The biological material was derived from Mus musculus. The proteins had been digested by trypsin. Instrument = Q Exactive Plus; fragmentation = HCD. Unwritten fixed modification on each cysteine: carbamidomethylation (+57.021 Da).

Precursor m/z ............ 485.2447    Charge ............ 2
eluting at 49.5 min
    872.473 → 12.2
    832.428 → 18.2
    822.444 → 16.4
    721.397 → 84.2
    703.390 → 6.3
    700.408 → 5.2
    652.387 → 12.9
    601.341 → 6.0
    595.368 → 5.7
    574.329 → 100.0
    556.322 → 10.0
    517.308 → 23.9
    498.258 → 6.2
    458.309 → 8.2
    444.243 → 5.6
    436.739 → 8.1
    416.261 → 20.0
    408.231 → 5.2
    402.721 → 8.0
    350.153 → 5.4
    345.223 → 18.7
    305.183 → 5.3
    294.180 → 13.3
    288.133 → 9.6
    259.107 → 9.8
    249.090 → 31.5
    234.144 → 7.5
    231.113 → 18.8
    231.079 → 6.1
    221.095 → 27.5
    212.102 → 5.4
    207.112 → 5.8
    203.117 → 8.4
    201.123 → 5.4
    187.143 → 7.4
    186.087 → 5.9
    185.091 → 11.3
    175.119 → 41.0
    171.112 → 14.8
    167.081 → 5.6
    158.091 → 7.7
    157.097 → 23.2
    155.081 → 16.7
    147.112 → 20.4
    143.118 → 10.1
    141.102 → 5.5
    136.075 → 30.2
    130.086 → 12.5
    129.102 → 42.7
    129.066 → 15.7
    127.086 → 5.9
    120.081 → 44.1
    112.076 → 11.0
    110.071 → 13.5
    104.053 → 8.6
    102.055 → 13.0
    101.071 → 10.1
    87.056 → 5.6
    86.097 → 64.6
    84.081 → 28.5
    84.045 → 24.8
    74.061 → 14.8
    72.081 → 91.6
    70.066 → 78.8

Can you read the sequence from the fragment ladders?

Precursor m/z 485.2447, charge 2+, neutral mass 968.475 Da.

y-ion ladder, read starting at the C-terminus, from H2O plus a proton (19.018):
y1 175.119: +156.101 = R
y3 345.223: +170.104 = a gap that could be A + V, or G + L/I
y4 416.261: +71.038 = A
y5 517.308: +101.047 = T
y6 574.329: +57.021 = G
y7 721.397: +147.068 = F
y8 822.444: +101.047 = T
From the final y ion to the whole peptide (MH+): 147.04 = M(+15.99)

Partial sequence: M[+15.9949]TFGTA<gap 170.104>R.

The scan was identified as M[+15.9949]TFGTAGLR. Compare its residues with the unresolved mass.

The gap of 170.104 is GL, calculated 170.106.
Total: 968.475 Da calculated, 968.475 Da from the precursor.

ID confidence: almost certain, 99%
Ion assignments:
m/z 574.329: y6
m/z 721.397: y7
m/z 86.097: imm L/I
m/z 120.081: imm F
m/z 175.119: y1
m/z 249.090: b2
m/z 221.095: a2
m/z 517.308: y5
m/z 416.261: y4
m/z 345.223: y3
m/z 822.444: y8
m/z 129.066: internal AG
m/z 171.112: internal GL
m/z 74.061: imm T
m/z 185.091: b2-64
m/z 101.071: internal AG-28
m/z 143.118: internal GL-28
m/z 556.322: y6-18
m/z 104.053: imm M
m/z 402.721: y8-18^2
m/z 158.091: y1-17
m/z 703.390: y7-18
m/z 231.079: b2-18